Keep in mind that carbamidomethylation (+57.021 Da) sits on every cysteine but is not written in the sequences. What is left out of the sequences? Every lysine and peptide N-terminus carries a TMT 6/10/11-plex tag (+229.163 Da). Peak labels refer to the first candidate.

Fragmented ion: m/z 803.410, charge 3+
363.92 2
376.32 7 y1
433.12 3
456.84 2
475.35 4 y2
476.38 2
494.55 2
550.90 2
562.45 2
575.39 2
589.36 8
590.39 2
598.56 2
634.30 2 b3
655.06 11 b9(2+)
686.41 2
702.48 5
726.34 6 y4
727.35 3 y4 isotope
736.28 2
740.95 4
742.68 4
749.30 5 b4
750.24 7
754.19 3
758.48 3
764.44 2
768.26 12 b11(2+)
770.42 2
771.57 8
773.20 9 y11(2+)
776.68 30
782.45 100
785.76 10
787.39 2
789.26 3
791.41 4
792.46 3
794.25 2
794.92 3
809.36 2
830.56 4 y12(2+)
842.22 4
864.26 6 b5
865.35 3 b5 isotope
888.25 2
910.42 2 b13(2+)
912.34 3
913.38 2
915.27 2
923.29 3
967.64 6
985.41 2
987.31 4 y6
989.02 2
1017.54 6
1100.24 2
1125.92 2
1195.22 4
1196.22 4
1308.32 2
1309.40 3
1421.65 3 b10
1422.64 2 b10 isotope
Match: QYLDDCGNIINM[Oxidation]HNVK - firm
Molecular formula: C97[13C]8H168N26[15N]2O32S2; Theoretical neutral mass: 2407.2030 Da; Cleavages seen: 10 of 15; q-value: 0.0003; From protein: Cyclin-dependent kinase 16 (CDK16, Q00536); Location: 249-264

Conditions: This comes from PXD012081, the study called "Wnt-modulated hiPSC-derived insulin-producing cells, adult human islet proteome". The sample was prepared from Homo sapiens. Sample details: run type: fraction series; material: hiPSC-derived pancreatic endocrine cells and adult pancreatic islets (mixed in TMT pool); extract: basic pH reversed-phase peptide fraction. Cleaved with trypsin. Instrument used: Orbitrap Fusion. Fragmentation used: CID. Low-resolution MS/MS; allow 0.5 m/z on fragment masses.